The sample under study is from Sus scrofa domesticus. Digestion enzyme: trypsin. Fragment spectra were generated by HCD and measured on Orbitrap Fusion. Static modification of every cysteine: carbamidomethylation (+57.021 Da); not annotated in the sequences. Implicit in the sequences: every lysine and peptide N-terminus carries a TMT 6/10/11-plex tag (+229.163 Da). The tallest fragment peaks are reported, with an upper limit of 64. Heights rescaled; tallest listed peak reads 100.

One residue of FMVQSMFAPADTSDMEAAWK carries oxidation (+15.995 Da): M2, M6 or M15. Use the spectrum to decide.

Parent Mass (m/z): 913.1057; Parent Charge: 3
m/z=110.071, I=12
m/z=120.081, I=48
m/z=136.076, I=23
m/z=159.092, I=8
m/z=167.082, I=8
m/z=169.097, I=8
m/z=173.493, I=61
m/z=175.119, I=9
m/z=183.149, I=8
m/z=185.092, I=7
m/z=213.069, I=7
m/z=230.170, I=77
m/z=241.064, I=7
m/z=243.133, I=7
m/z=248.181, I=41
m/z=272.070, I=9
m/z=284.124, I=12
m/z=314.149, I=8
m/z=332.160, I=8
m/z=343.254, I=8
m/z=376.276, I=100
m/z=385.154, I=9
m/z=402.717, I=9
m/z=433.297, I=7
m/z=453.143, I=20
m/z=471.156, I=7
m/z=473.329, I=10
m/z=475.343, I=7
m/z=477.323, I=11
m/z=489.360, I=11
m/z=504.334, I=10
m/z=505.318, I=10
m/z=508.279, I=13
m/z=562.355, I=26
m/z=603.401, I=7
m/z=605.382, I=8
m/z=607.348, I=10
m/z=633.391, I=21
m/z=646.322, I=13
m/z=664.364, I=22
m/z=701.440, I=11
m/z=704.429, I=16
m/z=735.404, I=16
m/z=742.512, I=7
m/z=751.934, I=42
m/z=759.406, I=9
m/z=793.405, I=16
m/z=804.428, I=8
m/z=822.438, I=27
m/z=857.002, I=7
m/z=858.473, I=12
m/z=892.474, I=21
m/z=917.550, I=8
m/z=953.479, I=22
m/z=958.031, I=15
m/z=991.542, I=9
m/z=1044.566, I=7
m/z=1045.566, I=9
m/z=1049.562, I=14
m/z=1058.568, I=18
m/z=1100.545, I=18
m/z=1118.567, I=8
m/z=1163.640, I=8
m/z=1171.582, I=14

M15 is the site: FMVQSMFAPADTSDM[Oxidation]EAAWK. With the modification on M15 there is a fit to b6+ at 953.479, b7+ at 1100.545 and b8+ at 1171.582; with it on M6 there is not. On the basis of b5+ at 822.438, b6+ at 953.479 and b7+ at 1100.545, the site that fits is M15, not M2.

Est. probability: 0.99
Marked peaks: 376.276: y1+ | 562.355: y2+ | 633.391: y3+ | 704.429: y4+ | 508.279: b2+ | 607.348: b3+ | 735.404: b4+ | 822.438: b5+ | 953.479: b6+ | 1100.545: b7+ | 1171.582: b8+ | 1118.567: y8-CH4SO+ | 804.428: b5-H2O+ | 284.124: int. PAD | 120.081: F immonium | 159.092: W immonium | 230.170: intact tag